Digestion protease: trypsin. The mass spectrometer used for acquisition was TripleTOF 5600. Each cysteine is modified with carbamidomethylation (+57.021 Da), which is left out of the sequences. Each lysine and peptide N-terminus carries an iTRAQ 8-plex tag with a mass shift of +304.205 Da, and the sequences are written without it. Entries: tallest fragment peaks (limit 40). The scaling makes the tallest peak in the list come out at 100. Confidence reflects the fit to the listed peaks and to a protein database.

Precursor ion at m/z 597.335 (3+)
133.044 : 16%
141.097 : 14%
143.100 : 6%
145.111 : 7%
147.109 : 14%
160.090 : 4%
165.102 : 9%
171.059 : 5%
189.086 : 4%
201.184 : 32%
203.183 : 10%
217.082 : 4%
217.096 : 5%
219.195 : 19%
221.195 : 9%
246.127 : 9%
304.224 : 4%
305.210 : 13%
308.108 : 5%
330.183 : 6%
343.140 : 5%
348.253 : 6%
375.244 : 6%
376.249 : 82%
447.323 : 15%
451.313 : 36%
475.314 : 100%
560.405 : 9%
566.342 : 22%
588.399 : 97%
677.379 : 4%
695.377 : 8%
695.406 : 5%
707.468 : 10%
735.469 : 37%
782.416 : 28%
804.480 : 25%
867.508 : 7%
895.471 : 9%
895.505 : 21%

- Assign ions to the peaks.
  133.044 Imm-C(cam)
189.086 int(SE-CO)
217.082 int(SE)
305.210 whole tag
308.108 int(FC)
348.253 a1
376.249 b1
447.323 a2
451.313 y1
475.314 b2
560.405 a3
566.342 y2
588.399 b3
677.379 y3-H2O
695.377 y3
707.468 a4
735.469 b4
782.416 y4
867.508 a5
895.505 b5

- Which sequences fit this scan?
  AVLFCLSEDK
Assignment confidence: very high
Other contenders: nothing close

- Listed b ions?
  b1, b2, b3, b4 and b5.